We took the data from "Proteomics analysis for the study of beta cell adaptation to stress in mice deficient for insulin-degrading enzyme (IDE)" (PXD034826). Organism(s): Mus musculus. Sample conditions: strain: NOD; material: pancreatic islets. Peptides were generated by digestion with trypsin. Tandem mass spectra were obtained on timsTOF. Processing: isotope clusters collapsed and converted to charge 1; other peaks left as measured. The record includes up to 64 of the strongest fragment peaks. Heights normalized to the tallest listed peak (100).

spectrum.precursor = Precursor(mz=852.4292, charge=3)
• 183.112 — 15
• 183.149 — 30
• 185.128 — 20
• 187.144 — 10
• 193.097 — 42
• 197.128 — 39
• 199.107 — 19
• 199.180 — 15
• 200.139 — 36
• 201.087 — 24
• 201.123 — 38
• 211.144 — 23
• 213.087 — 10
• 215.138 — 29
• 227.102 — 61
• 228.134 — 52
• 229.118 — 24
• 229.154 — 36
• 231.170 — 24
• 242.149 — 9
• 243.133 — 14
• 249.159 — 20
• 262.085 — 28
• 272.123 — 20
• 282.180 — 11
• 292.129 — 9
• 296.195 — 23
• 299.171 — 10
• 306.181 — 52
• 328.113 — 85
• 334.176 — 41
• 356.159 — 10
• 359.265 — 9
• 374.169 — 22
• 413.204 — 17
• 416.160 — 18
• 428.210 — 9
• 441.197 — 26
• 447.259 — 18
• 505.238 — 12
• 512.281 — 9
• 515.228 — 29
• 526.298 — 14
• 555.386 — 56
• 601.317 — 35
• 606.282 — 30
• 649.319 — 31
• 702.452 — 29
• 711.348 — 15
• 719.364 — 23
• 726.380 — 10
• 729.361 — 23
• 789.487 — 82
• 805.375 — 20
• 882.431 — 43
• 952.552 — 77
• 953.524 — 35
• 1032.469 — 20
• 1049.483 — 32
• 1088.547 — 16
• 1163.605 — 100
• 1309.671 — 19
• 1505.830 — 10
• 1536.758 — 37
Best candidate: [Carbamidomethyl]-YILSDSSPVPEFPLAYLTSENR [low]
Precursor neutral mass: 2554.266 Da
Annotated peaks: y4 505.238 | y5 606.282 | y6 719.364 | y7 882.431 | y10 1163.605 | y13 1536.758 | b2 334.176 | b3 447.259 | b5 649.319 | y12-H2O^2+ 711.348 | b7-H2O 805.375 | a1 193.097 | a2 306.181 | internal SSP 272.123 | internal PLA 282.180 | internal PEF-H2O 356.159 | internal PEF 374.169